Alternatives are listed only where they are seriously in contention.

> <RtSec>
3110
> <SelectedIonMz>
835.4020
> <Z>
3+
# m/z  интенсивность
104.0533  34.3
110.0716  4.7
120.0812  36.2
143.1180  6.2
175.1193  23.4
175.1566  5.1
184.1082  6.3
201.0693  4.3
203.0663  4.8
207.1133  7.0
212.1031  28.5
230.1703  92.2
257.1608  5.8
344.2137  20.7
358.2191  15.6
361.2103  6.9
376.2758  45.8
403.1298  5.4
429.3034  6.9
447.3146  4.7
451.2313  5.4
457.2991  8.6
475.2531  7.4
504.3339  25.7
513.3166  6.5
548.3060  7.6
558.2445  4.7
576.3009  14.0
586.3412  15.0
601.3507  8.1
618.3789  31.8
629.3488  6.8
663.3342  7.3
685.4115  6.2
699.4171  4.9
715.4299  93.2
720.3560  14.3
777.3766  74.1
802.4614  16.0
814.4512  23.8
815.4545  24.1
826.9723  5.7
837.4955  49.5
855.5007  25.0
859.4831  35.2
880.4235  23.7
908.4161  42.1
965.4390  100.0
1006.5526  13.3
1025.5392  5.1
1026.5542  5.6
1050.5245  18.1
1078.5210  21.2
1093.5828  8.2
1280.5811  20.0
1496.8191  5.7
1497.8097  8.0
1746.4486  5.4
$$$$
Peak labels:
376.2758: y1
504.3339: y2
618.3789: y3
715.4299: y4
358.2191: y4^2
802.4614: y5
859.4831: y6
1006.5526: y7
1093.5828: y8
361.2103: b1
475.2531: b2
576.3009: b3
663.3342: b4
720.3560: b5
777.3766: b6
908.4161: b7
965.4390: b8
1078.5210: b9
1280.5811: b11
601.3507: y3-NH3
548.3060: a3
880.4235: a7
1050.5245: a9
184.1082: PN-CO internal
203.0663: SD internal
212.1031: PN internal
104.0533: Imm-M
120.0812: Imm-F
230.1703: intact tag
Candidate: [+229.1629]-MNTSGGMGLSDMSFGSPNQK[+229.1629] (0.99)
Error: -2.8 ppm; Share of listed intensity explained: 73%; Bond coverage: 18 of 19; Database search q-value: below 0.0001; Protein: Splicing factor, proline- and glutamine-rich (sfpq, A0A8M1PEX4); Residues the ladder does not order: S10-D11

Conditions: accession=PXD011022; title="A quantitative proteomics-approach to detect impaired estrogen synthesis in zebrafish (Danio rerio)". organism=Danio rerio. Sample details: material: testis; time: 21 days exposure. For digestion, trypsin was used. Measured on Q Exactive.